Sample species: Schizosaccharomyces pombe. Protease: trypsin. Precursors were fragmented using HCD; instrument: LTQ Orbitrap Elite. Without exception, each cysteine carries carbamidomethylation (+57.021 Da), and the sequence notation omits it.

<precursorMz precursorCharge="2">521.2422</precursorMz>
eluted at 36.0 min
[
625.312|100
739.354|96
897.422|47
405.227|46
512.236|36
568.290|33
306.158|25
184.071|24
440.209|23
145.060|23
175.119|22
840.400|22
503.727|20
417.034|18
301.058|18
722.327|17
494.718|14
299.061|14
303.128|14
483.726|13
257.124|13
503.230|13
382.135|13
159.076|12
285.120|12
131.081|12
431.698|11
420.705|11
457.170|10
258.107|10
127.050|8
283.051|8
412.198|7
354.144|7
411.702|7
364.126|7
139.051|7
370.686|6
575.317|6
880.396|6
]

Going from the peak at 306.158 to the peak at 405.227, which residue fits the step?
Difference 99.069, in line with valine (V) (residue mass 99.068).

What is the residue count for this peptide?
10 residues long.

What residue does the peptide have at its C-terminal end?
R = arginine.

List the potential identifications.
GSGTNGYVMR
How sure: very high

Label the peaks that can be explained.
127.05 b2-18
131.08 internal GT-28
145.06 b2
159.08 internal GT
175.12 y1
184.07 b3-18
285.12 b4-18
303.13 b4
306.16 y2
405.23 y3
411.70 y7-18^2+
420.71 y7^2+
440.21 y8-18^2+
457.17 b6-17
483.73 y9-18^2+
512.24 prec-18^2+
568.29 y4
625.31 y5
722.33 y6-17
739.35 y6
840.40 y7
880.40 y8-17
897.42 y8

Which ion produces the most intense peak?
The peak at m/z 625.312 is assigned to y5, which represents the last 5 residues (GYVMR), charge 1+.